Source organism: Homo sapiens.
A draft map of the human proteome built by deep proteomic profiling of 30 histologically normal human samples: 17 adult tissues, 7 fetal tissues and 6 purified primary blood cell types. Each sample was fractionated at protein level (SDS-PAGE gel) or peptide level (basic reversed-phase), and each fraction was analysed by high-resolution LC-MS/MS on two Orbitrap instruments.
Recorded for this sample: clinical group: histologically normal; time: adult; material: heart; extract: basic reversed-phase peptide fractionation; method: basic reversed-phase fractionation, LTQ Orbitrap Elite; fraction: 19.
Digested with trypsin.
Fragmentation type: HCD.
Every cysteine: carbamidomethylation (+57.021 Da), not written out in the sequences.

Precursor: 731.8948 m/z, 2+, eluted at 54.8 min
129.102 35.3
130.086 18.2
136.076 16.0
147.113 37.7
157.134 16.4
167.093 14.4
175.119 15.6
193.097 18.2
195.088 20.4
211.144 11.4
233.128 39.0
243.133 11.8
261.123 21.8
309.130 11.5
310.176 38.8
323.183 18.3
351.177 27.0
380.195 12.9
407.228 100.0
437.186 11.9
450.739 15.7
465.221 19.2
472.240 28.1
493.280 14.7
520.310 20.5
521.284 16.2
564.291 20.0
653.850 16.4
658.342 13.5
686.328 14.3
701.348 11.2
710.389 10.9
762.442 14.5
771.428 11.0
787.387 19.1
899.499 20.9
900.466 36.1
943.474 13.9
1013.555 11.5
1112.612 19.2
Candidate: [+43.0058]-IGHNVHLELPYK (very high, 99%)
Modified residues: carbamylation on the N-terminus
Chemical formula: C67H103N19O18
Error: +1.5 ppm
Bond coverage: 9 of 11
From protein: Titin (TTN, Q8WZ42)
Position in protein: 28504-28515
Observed mass: 1461.775 Da
Peaks accounted for: y1+ +K at 147.113, y2+ +Y at 310.176, y3+ +P at 407.228, y4+ +L at 520.310, y6+ +LE at 762.442, y7+ +H at 899.499, y9+ +NV at 1112.612, y11++ +GH at 653.850, b3+ +[+43.0058]-IGH at 351.177, b4+ +N at 465.221, b5+ +V at 564.291, b6+ +H at 701.348, b8+ +LE at 943.474, b8++ at 472.240, y1-NH3+ at 130.086, a1+ at 129.102, a3+ at 323.183, GH-CO internal at 167.093, GH internal at 195.088, LP internal at 211.144, PY-CO internal at 233.128, LE internal at 243.133, PY internal at 261.123, GHN internal at 309.130, HLE internal at 380.195, HLEL internal at 493.280, Imm-Y at 136.076